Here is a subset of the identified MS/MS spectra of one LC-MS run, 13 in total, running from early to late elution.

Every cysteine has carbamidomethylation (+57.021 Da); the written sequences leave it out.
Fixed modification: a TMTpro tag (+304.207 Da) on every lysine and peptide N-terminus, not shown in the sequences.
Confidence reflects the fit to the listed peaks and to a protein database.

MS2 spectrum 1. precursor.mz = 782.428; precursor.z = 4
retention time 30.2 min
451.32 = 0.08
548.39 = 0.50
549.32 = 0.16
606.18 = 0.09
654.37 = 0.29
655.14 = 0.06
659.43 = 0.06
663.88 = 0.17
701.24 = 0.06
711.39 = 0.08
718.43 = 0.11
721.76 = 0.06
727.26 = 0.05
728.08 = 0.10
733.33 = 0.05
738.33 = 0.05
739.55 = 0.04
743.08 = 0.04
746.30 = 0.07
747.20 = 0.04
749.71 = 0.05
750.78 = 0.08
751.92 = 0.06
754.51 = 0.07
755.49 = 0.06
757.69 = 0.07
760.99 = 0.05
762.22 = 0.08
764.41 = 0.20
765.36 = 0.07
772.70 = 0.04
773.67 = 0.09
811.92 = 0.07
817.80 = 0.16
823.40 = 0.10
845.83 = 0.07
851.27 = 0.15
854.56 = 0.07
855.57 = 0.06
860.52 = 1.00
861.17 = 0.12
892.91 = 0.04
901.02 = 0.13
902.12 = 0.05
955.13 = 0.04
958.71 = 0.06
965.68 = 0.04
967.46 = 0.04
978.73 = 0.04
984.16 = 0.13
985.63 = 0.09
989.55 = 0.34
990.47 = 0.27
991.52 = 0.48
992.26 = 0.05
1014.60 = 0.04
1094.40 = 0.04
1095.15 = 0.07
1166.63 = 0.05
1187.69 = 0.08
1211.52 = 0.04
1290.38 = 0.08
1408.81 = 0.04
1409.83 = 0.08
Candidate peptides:
1. TEKEDDKSDTSSSQQPK (0.99)
Molecular formula: C107[13C]28H224N26[15N]8O48 | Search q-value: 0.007
Fragment matches: 451.32 y1; 548.39 y2; 549.32 y2 13C; 606.18 b5++; 654.37 b9+++; 659.43 y3-NH3; 663.88 b6++; 817.80 b14+++; 860.52 b15+++; 901.02 y11++; 958.71 y12++; 978.73 y6; 1166.63 y8; 1290.38 b15++

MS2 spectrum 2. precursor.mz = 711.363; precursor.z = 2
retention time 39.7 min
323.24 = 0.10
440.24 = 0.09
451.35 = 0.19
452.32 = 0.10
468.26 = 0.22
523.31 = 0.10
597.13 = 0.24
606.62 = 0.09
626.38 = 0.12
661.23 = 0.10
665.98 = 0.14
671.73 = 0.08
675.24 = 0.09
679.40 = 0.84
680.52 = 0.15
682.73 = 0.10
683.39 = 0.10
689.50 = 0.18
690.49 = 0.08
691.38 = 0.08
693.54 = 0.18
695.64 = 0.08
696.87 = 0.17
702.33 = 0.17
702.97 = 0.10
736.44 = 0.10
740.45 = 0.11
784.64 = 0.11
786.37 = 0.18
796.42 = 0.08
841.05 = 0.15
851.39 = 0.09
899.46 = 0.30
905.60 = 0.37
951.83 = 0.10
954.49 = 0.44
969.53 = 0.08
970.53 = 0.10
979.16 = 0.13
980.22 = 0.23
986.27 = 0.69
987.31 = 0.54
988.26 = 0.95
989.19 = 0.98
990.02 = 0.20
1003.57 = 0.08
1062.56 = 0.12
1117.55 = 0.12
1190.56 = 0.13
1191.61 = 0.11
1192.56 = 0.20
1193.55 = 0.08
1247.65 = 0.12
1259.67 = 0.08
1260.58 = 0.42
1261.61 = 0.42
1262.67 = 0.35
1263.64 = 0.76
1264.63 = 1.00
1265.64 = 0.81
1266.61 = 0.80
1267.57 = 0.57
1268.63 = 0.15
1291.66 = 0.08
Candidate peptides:
1. YGTCIYQGR (0.90)
Molecular formula: C56[13C]7H97N15[15N]2O18S | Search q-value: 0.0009
Fragment matches: 440.24 a1; 468.26 b1; 523.31 y4; 626.38 b3; 702.33 parent-H2O++; 786.37 b4; 796.42 y6; 899.46 b5; 954.49 y8; 1062.56 b6; 1190.56 b7; 1191.61 b7 13C; 1247.65 b8

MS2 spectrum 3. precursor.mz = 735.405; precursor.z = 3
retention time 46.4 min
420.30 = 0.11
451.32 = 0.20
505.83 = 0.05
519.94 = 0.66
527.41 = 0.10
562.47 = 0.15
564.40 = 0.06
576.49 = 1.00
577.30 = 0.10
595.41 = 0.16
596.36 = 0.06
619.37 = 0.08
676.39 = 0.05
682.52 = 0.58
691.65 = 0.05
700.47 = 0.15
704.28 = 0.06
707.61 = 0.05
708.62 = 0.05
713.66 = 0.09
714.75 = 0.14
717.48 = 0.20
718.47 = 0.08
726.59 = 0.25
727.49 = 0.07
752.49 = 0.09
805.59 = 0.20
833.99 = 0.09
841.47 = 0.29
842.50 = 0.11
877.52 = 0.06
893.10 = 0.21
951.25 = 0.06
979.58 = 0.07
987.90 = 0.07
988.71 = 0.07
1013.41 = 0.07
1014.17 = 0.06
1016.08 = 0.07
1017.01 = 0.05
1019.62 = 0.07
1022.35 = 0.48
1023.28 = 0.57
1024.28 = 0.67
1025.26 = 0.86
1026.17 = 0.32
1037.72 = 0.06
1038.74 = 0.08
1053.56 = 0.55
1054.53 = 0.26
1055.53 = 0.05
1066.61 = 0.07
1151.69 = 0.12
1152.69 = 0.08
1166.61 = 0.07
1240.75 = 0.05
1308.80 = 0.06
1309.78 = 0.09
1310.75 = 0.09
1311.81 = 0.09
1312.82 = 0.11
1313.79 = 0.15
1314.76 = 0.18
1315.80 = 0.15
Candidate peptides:
1. DKGEIPDDMGSK (0.99)
Molecular formula: C76[13C]21H161N17[15N]6O31S | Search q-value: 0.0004
Fragment matches: 420.30 b1; 451.32 y1; 519.94 b4++; 527.41 y7++; 576.49 b5++; 595.41 y3; 596.36 y3 13C; 682.52 b7++; 726.59 y4; 727.49 y4 13C; 805.59 b9++; 833.99 b10++; 841.47 y5; 842.50 y5 13C; 877.52 b11++; 893.10 y11++; 1038.74 b4; 1053.56 y7; 1054.53 y7 13C; 1151.69 b5; 1152.69 b5 13C; 1166.61 y8

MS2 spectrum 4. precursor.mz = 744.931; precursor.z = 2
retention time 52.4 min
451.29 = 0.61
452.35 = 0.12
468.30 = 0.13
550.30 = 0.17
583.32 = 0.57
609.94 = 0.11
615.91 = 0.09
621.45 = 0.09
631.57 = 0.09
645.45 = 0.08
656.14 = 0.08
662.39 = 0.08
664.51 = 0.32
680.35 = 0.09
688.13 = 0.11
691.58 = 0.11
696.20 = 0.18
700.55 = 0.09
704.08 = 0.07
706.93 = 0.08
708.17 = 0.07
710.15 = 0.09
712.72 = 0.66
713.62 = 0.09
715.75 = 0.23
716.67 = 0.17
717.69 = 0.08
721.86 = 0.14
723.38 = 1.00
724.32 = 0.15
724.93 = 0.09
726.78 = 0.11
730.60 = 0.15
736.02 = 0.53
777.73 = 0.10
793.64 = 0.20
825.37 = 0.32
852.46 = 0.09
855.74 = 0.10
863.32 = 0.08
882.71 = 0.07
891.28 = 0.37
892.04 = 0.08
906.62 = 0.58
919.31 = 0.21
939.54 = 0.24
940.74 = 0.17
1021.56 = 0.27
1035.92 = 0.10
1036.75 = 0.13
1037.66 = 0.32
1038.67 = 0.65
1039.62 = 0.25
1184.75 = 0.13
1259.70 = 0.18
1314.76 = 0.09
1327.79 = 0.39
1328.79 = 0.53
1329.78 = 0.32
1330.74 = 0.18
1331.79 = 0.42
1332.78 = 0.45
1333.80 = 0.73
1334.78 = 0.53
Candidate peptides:
1. YDLENVK (0.99)
Molecular formula: C55[13C]14H111N11[15N]4O20 | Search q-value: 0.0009
Fragment matches: 451.29 y1; 452.35 y1 13C; 468.30 b1; 550.30 y2; 583.32 b2; 664.51 y3; 696.20 b3; 736.02 parent-H2O++; 793.64 y4; 825.37 b4; 906.62 y5; 939.54 b5; 1021.56 y6 or b6-NH3; 1038.67 b6; 1039.62 b6 13C

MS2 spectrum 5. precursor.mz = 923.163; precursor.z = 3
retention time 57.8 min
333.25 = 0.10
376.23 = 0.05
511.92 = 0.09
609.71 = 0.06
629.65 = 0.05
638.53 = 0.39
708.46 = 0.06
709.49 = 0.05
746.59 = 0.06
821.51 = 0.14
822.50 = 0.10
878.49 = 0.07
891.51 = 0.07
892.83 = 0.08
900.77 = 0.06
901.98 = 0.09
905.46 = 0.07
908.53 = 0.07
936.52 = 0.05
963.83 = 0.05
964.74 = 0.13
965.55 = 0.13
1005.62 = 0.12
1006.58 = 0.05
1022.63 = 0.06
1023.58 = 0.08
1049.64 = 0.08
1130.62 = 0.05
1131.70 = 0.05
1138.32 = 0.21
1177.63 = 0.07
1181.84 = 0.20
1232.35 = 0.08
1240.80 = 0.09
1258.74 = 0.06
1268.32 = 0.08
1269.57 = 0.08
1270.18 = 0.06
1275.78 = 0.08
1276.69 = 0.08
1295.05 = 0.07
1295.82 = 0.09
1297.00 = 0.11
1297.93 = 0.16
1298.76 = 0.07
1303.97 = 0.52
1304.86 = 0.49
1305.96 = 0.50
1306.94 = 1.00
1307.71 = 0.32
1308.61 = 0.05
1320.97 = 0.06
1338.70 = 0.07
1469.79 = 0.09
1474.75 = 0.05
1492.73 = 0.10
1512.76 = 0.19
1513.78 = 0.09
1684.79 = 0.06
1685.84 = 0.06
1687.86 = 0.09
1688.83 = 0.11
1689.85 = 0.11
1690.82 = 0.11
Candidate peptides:
1. TSPCQSPTISEGPVPSLPIRPSR (0.90)
Molecular formula: C113[13C]7H200N32[15N]2O38S | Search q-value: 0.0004
Fragment matches: 511.92 y9++; 638.53 y12++; 708.46 y6-NH3; 746.59 y14++; 821.51 y7-NH3; 878.49 b5; 901.98 y17++; 908.53 y8-NH3; 936.52 y18-H2O++; 1005.62 y9-NH3; 1006.58 y9-NH3 13C; 1022.63 y9; 1138.32 y21++; 1181.84 y22++; 1275.78 y12; 1297.00 b22++; 1492.73 b11; 1687.86 y16-H2O

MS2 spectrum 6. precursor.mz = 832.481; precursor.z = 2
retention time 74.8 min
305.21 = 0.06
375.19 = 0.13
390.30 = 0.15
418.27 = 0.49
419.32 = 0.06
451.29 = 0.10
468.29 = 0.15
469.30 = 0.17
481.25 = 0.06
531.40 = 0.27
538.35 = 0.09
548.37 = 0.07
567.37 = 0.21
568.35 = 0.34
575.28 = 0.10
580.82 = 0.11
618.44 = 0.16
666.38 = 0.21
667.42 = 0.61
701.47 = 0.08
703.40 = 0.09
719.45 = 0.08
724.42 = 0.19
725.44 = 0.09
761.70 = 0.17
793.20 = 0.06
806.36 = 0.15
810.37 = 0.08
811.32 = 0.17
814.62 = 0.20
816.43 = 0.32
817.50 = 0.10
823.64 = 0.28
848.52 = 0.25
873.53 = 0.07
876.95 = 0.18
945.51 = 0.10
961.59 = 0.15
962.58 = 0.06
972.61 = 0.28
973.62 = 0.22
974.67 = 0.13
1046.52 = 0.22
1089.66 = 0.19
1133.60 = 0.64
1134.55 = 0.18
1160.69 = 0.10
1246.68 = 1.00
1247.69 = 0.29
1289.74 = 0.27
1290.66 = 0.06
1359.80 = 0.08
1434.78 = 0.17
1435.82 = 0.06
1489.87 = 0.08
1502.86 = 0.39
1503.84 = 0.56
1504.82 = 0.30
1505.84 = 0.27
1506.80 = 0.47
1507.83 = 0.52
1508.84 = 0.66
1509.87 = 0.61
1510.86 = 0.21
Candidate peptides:
1. LLSTELQAELSR (0.99)
Molecular formula: C66[13C]7H127N17[15N]2O24 | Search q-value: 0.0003
Fragment matches: 375.19 y3; 390.30 a1; 418.27 b1; 419.32 b1 13C; 531.40 b2; 567.37 y10++; 575.28 y5; 618.44 b3; 701.47 b4-H2O; 703.40 y6; 719.45 b4; 816.43 y7; 817.50 y7 13C; 823.64 parent-H2O++; 848.52 b5; 945.51 y8; 961.59 b6; 962.58 b6 13C; 1046.52 y9; 1089.66 b7; 1133.60 y10; 1134.55 y10 13C; 1160.69 b8; 1246.68 y11; 1247.69 y11 13C; 1289.74 b9; 1290.66 b9 13C; 1489.87 b11

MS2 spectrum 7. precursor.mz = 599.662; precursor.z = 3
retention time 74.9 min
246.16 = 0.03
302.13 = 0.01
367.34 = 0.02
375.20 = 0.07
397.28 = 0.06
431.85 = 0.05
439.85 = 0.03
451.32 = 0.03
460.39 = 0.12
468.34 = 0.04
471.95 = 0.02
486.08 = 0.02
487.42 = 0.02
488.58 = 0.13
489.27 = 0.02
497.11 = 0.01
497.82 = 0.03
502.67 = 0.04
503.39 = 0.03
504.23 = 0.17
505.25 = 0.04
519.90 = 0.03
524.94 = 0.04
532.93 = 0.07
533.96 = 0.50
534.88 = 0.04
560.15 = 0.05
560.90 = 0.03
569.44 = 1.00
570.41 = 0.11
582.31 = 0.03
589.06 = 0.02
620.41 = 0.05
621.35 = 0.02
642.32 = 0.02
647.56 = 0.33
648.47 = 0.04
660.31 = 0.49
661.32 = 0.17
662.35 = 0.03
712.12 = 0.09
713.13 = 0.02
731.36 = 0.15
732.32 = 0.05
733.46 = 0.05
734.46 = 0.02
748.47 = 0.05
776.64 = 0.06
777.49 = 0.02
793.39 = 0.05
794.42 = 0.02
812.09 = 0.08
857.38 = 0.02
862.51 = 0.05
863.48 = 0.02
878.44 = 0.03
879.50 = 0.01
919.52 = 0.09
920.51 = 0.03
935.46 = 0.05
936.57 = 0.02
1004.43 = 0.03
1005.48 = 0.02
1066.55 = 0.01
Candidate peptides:
1. TTLLEGFAGVEEAR (0.99)
Molecular formula: C73[13C]7H130N18[15N]2O26 | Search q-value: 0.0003
Fragment matches: 246.16 y2; 375.20 y3; 439.85 y8++; 460.39 b6++; 468.34 y9++; 489.27 b2-H2O; 504.23 y4; 505.25 y4 13C; 532.93 y10++; 533.96 b7++; 569.44 b8++; 620.41 b3; 621.35 b3 13C; 647.56 b10++; 660.31 y6; 661.32 y6 13C; 712.12 b11++; 731.36 y7; 732.32 y7 13C; 733.46 b4; 734.46 b4 13C; 812.09 b13++; 862.51 b5; 863.48 b5 13C; 878.44 y8; 879.50 y8 13C; 919.52 b6; 920.51 b6 13C; 935.46 y9; 936.57 y9 13C; 1066.55 b7

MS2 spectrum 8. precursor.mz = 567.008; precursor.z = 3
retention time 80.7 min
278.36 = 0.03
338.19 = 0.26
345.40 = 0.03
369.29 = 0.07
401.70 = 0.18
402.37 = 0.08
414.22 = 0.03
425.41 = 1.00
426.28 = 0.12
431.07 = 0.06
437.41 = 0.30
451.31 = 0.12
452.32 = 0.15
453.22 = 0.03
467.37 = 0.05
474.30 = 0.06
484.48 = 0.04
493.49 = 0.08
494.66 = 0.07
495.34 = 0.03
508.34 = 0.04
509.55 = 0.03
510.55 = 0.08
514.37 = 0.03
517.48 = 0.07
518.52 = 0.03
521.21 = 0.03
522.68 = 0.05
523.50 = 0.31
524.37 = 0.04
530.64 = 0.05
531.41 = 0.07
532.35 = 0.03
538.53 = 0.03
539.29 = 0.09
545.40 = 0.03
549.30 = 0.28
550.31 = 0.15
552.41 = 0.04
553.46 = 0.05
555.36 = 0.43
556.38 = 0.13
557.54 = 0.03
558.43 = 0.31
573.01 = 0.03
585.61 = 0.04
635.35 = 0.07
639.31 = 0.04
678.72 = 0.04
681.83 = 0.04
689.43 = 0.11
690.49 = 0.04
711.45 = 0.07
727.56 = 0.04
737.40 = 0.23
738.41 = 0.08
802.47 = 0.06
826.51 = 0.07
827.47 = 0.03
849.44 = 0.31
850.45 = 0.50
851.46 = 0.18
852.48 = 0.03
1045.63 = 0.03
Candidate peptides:
1. LEAALADGVPVALR (0.90)
Molecular formula: C70[13C]7H132N18[15N]2O22 | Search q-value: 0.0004
Fragment matches: 401.70 b5++; 437.41 b6++; 523.50 b8++; 555.36 y5; 556.38 y5 13C; 689.43 b4; 690.49 b4 13C; 711.45 y7; 802.47 b5; 826.51 y8; 827.47 y8 13C; 1045.63 b8

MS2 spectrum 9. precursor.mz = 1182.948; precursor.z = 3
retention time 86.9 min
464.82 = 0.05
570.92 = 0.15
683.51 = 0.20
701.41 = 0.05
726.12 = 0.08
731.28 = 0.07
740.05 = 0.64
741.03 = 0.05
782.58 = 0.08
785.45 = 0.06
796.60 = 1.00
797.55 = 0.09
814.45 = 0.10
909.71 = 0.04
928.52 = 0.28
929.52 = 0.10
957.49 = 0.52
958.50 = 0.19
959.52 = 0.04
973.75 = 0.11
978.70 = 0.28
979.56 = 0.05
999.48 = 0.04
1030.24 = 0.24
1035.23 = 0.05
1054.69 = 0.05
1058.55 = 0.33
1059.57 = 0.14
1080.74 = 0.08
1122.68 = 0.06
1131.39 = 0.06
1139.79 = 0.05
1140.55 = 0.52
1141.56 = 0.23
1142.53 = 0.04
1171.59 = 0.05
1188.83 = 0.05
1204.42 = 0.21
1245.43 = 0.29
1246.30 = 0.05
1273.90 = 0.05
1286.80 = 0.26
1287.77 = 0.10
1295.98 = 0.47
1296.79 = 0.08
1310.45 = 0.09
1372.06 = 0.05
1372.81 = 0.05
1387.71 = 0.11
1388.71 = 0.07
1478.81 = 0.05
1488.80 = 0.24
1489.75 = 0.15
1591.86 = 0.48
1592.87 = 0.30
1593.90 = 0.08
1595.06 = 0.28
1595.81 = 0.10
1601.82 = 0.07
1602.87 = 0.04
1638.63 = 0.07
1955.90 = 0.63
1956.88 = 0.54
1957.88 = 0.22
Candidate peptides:
1. MQHLNPDPQLIPEQITTDITPECLVSPR (0.99)
Molecular formula: C148[13C]7H253N39[15N]2O49S2 | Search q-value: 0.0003
Fragment matches: 464.82 b5++; 570.92 b7++; 683.51 b9++; 701.41 b3; 731.28 y6; 740.05 b10++; 796.60 b11++; 814.45 b4; 909.71 b13++; 928.52 b5; 929.52 b5 13C; 957.49 y8; 958.50 y8 13C; 973.75 b14++; 978.70 y17++; 1030.24 b15++; 1035.23 y18++; 1058.55 y9; 1059.57 y9 13C; 1080.74 b16++; 1131.39 b17++; 1140.55 b7; 1141.56 b7 13C; 1171.59 y10; 1188.83 b18++; 1204.42 y21++; 1245.43 b19++; 1286.80 b20-H2O++ or y11; 1295.98 b20++; 1310.45 y23++; 1387.71 y12; 1388.71 y12 13C; 1478.81 b10; 1488.80 y13 or b23++; 1591.86 b11; 1592.87 b11 13C; 1595.06 b25++; 1601.82 y14; 1602.87 y14 13C; 1638.63 b26++; 1955.90 y17; 1956.88 y17 13C

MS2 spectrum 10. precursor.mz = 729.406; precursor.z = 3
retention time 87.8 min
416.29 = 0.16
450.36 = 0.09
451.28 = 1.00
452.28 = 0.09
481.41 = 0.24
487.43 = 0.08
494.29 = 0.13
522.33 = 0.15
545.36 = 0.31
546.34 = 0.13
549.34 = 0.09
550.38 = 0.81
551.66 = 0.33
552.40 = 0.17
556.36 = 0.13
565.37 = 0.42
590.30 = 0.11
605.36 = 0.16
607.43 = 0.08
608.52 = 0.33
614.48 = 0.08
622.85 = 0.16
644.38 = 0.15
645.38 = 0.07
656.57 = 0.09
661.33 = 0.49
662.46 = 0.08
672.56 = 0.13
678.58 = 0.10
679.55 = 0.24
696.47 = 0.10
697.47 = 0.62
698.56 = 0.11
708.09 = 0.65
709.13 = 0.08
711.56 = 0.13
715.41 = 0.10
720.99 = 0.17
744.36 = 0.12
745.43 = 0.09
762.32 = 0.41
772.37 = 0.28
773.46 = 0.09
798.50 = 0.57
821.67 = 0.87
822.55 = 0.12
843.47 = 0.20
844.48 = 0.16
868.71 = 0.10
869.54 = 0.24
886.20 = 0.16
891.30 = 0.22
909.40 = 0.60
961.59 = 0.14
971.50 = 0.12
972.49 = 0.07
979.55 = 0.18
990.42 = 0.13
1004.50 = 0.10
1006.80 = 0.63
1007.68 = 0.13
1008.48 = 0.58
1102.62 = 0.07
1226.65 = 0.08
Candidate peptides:
1. LQAQVEELQAQVEQLR (0.90)
Molecular formula: C88[13C]7H161N25[15N]2O31 | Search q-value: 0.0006
Fragment matches: 416.29 y3; 545.36 y4; 607.43 y10++; 608.52 b8++; 644.38 y5; 645.38 y5 13C; 672.56 b9++; 708.09 b10++; 772.37 y6; 773.46 y6 13C; 821.67 b12++; 843.47 y7; 886.20 b13++; 971.50 y8; 972.49 y8 13C; 1006.80 b15++; 1102.62 b7

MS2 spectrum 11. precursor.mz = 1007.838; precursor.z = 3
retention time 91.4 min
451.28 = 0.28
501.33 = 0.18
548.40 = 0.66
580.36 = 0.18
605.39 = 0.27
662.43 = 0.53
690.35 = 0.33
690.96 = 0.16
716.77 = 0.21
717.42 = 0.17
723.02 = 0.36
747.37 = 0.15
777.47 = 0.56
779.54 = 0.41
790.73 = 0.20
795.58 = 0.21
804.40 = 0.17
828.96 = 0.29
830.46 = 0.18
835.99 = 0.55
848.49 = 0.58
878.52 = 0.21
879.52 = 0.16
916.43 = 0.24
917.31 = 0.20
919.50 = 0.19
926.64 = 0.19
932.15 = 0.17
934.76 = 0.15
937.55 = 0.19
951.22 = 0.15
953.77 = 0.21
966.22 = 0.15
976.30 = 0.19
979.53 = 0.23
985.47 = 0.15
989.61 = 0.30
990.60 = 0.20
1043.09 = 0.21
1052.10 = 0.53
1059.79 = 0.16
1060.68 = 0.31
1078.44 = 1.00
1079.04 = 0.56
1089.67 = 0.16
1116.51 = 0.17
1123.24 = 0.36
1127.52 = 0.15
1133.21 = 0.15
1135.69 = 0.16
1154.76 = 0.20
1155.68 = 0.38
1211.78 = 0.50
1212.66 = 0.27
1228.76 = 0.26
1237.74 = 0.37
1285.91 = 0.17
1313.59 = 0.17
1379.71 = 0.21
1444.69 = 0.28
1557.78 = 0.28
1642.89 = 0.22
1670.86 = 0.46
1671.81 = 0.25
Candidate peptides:
1. YDIDTNTWMLLSEDTAADGGPK (0.99)
Molecular formula: C120[13C]14H207N27[15N]4O45S | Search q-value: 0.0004
Fragment matches: 451.28 y1; 548.40 y2; 605.39 y3; 662.43 y4; 723.02 b9++; 777.47 y5; 779.54 b10++; 830.46 y6-H2O; 835.99 b11++; 848.49 y6; 919.50 y7; 989.61 y16-H2O++; 1043.09 b15-H2O++; 1052.10 b15++; 1078.44 b16-H2O++; 1123.24 b17++; 1127.52 b7; 1135.69 y9; 1154.76 y19-H2O++; 1228.76 b20-H2O++; 1237.74 b20++; 1313.59 b8; 1444.69 b9; 1557.78 b10; 1670.86 b11; 1671.81 b11 13C

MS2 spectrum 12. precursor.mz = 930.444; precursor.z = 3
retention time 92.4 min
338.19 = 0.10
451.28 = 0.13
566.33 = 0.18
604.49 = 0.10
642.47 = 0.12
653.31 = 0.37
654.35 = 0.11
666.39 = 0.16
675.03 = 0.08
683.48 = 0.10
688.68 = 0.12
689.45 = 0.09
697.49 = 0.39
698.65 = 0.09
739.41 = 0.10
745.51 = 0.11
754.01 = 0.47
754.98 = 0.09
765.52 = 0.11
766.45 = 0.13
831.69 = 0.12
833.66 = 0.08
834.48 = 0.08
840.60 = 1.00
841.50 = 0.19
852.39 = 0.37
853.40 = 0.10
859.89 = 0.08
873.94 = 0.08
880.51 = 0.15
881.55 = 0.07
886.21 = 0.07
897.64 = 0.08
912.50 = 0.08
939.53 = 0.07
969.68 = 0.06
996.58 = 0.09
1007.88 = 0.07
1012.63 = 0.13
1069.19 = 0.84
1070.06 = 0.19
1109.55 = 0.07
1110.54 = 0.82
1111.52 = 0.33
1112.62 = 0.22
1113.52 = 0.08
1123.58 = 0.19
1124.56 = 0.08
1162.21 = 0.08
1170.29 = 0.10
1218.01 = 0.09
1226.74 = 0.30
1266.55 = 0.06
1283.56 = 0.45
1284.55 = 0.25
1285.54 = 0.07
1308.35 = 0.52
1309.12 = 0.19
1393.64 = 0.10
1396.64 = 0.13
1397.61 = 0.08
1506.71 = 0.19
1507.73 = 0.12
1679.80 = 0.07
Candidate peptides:
1. DGFDISGNPWICDQNLSDLYR (0.99)
Molecular formula: C116[13C]7H182N30[15N]2O40S | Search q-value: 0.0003
Fragment matches: 338.19 y2; 451.28 y3; 566.33 y4; 604.49 b9++; 642.47 y10++; 653.31 y5; 654.35 y5 13C; 697.49 b10++; 739.41 b4; 754.01 b11++; 766.45 y6; 840.60 y13++; 852.39 b5; 853.40 b5 13C; 880.51 y7; 881.55 y7 13C; 897.64 y14++; 939.53 b6; 969.68 y16++; 996.58 b7; 1012.63 b15++; 1069.19 b16++; 1110.54 b8; 1111.52 b8 13C; 1123.58 y9; 1124.56 y9 13C; 1170.29 b18++; 1226.74 b19++; 1266.55 y10-NH3; 1283.56 y10; 1284.55 y10 13C; 1308.35 b20++; 1393.64 b10; 1396.64 y11; 1397.61 y11 13C; 1506.71 b11; 1507.73 b11 13C; 1679.80 y13

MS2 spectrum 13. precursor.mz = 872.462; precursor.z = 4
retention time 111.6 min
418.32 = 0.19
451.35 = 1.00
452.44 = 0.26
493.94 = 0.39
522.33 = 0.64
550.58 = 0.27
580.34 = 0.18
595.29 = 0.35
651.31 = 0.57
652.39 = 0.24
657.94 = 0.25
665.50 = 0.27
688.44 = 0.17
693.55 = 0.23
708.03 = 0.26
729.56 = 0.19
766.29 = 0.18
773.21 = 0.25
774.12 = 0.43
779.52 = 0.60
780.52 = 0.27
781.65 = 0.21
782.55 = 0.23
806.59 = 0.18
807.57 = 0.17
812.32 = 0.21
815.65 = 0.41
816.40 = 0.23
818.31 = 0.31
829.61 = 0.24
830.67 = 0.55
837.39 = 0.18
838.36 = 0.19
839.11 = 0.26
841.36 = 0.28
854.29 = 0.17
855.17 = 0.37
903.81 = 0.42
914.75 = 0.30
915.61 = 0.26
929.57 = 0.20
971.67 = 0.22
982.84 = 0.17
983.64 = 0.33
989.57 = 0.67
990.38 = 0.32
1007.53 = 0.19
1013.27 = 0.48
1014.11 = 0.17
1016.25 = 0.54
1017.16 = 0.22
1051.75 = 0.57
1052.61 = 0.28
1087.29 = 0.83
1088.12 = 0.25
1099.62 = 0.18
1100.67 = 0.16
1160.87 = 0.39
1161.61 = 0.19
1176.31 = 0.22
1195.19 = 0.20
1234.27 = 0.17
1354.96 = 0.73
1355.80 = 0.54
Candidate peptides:
1. IAAQLQGIEADMLDQEAAFM(ox)QIQEAK (0.90)
Molecular formula: C139[13C]14H250N34[15N]4O49S2 | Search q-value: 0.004
Fragment matches: 418.32 b1; 451.35 y1; 452.44 y1 13C; 522.33 y2; 651.31 y3; 652.39 y3 13C; 657.94 y8++; 688.44 b4; 693.55 y9++; 779.52 y4; 780.52 y4 13C; 914.75 y13++; 929.57 b6; 971.67 y14++; 1016.25 b16++; 1051.75 b17++; 1087.29 b18++; 1099.62 b8; 1160.87 b19++; 1234.27 b20++; 1354.96 b22++

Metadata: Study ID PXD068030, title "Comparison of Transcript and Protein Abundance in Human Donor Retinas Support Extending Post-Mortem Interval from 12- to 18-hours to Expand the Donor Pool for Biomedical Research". The sample comes from Homo sapiens. Enzyme used for proteolysis: trypsin. Fragment spectra were generated by CID and measured on Orbitrap Eclipse. MS2 resolution: low (0.5 m/z tolerance).